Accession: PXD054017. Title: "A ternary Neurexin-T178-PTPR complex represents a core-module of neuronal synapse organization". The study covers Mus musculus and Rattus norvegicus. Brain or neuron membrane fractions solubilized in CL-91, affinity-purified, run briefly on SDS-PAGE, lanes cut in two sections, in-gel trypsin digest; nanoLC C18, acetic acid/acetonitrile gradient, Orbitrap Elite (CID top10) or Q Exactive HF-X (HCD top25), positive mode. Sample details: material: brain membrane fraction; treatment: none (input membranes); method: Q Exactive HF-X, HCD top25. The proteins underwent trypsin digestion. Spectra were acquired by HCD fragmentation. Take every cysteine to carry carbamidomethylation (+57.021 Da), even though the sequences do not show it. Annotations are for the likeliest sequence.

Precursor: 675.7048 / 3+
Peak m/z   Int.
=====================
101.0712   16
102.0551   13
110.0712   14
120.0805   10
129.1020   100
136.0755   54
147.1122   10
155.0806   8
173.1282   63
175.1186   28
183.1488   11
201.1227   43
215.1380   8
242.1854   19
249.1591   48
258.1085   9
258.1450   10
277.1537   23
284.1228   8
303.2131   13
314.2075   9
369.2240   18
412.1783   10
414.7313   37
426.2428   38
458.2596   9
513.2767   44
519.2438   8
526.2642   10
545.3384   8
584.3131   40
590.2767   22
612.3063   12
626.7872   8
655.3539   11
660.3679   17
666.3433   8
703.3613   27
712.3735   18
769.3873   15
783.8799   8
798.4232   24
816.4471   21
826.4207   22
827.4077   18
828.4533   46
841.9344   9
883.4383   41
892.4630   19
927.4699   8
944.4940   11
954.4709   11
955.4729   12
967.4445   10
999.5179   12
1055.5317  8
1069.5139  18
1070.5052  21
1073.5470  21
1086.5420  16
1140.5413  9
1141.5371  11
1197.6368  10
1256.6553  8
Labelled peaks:
175.1186  y(1)
303.2131  y(2)
545.3384  y(4)
660.3679  y(5)
828.4533  y(7)
414.7313  y(7)++
999.5179  y(9)
1086.5420  y(10)
1256.6553  y(12)
798.4232  y(15)++
841.9344  y(16)++
892.4630  y(17)++
242.1854  b(2)
1197.6368  b(12)
1069.5139  y(10)-NH3
258.1450  internal GLS
284.1228  internal PAD
102.0551  immonium E
1070.5052  y(10)-NH3 isotope
Interpretation: LKTSPIEGLSGNPADLEKR
Match probability: 0.99
Mods: none
Elemental formula: C87H149N25O30
Calculated monoisotopic mass: 2024.0902 Da
Precursor mass error: +1.2 ppm
Bond coverage: 11 of 18
Source protein: Plasma membrane calcium-transporting ATPase 4 (Atp2b4, Q6Q477)
Taxon: Mus musculus
Precursor neutral mass: 2024.093 Da
Order not shown by the fragments: L1-K2, P5-E7, G8-L9, G11-N12, P13-A14, L16-E17
Further peaks fit a co-eluting peptide: LYEQILAENEK/2 at m/z 675.35, with y(1) 147.1122, b(2) 277.1537, y(4) 519.2438, y(5) 590.2767, y(6) 703.3613, y(7) 816.4471, y(8) 944.4940, y(9) 1073.5470